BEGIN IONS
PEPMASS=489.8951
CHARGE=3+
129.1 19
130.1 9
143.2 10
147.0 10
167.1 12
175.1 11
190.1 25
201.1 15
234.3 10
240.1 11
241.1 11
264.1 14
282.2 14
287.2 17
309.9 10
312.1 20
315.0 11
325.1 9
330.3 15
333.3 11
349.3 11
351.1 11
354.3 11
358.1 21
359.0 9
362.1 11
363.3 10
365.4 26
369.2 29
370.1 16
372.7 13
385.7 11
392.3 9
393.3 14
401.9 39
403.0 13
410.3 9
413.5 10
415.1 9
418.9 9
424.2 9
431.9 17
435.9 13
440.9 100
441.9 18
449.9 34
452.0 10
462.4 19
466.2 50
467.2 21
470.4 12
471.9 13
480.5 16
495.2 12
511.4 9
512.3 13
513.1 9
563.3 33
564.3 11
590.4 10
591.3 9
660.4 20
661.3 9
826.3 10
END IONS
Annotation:
  175.1 y1 +R
  369.2 y3 +PP
  466.2 y4 +P
  563.3 y5 +P
  660.4 y6 +P
  511.4 y9(2+) +PPS[+79.9663]
  190.1 b1 +[+42.0106]-M[+15.9949]
  351.1 y3-18
  467.2 y4 M+1
  564.3 y5 M+1
  661.3 y6 M+1
Shortlist:
  [+42.0106]-M[+15.9949]EKPPS[+79.9663]PPPPPR | 0.95
Formula: C62H99N16O21PS
Monoisotopic mass: 1466.6629 Da
Precursor mass error: +0.4 ppm
From protein: Thioredoxin reductase 3 (Txnrd3, Q99MD6)
Order not shown by the fragments: E2-K3, P4-S6

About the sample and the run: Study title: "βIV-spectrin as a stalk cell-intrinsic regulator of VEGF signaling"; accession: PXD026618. The sample was obtained from Mus musculus. Recorded for this sample: material: endothelial cells; extract: phosphopeptide enrichment, Fe-NTA. Spectra were acquired on Orbitrap Fusion Lumos. Fragment masses are of low resolution, good to about 0.5 m/z.